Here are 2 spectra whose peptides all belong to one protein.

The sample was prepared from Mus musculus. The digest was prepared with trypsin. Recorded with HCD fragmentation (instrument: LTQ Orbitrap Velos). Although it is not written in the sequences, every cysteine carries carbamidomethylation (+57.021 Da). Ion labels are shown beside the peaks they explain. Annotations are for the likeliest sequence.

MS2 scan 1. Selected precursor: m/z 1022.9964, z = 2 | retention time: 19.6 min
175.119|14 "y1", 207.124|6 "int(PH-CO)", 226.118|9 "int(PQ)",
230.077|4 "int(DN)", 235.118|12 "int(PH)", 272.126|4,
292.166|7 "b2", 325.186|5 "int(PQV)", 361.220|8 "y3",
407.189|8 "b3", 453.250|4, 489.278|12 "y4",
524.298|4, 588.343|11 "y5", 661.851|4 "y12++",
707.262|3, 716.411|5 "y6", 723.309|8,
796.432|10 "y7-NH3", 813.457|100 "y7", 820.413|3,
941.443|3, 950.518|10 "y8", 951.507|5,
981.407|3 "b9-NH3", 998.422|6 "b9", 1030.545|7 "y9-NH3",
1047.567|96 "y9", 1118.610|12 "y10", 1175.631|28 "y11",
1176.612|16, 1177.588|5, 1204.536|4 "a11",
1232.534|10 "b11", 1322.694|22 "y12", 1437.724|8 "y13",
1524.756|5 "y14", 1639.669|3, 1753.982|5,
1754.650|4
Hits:
1) YKDNSDFGAPHPQVQSVR (prob. 99%)

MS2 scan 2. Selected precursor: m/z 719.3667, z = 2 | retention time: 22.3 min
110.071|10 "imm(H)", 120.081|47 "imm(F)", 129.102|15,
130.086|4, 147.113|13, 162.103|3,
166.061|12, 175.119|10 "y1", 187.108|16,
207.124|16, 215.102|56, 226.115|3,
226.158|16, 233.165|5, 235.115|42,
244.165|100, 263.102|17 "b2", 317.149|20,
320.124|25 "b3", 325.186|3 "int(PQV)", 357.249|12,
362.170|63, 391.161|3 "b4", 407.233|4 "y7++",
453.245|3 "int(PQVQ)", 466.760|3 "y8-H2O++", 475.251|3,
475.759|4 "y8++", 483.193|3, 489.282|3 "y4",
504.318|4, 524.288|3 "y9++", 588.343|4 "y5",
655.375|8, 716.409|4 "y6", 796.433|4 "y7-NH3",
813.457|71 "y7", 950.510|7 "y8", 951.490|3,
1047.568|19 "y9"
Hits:
1) DFGAPHPQVQSVR (prob. 99%)

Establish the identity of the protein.
Beta-crystallin B2 (Crybb2, P62696).

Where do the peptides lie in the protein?
YKDNSDFGAPHPQVQSVR (171-188), DFGAPHPQVQSVR (176-188).

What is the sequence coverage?
Of the 205 residues in the protein, the peptides cover 18, or 9%.